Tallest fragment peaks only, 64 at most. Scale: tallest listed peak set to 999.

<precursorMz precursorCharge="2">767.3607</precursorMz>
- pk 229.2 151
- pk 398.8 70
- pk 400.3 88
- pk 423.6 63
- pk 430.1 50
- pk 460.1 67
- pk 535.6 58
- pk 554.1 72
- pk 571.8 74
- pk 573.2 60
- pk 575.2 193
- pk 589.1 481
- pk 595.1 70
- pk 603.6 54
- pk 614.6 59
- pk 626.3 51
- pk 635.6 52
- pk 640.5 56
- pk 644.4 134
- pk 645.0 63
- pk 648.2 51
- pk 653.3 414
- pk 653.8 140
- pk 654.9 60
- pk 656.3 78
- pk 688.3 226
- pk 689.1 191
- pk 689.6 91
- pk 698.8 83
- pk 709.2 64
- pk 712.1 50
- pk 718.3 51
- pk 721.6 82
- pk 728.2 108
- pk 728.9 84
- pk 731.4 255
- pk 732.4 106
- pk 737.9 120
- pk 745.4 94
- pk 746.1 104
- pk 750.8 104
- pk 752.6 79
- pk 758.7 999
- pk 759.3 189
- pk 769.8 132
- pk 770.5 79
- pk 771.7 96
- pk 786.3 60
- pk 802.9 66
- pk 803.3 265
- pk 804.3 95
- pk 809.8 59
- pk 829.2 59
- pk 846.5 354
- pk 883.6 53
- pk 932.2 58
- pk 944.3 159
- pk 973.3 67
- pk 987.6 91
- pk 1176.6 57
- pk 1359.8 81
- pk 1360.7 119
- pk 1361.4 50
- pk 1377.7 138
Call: VEESKDDEEAARR
Probability correct: 0.99
Alternative assignments: none found
Calculated monoisotopic mass: 1532.7067 Da; Backbone bonds with an ion: 5 of 12; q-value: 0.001
Interpreted peaks: y6 = 731.4, y7 = 846.5, y7++ = 423.6, y10 = 1176.6, y10++ = 589.1, y11++ = 653.3, b2 = 229.2, b5 = 573.2, b6 = 688.3, b7 = 803.3, y8-NH3 = 944.3, y11-H2O++ = 644.4, b7-NH3 = 786.3, prec-H2O++ = 758.7, y6 isotope = 732.4, b7 isotope = 804.3

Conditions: Species sampled: Arabidopsis thaliana. Sample details: genotype: DCS5 overexpression (YFP tag); treatment: immunoprecipitation bait DCS5 (YFP tag). The peptides result from digestion with trypsin. The instrument was Orbitrap Fusion, and the fragmentation method was HCD. Fragment tolerance: 0.5 m/z.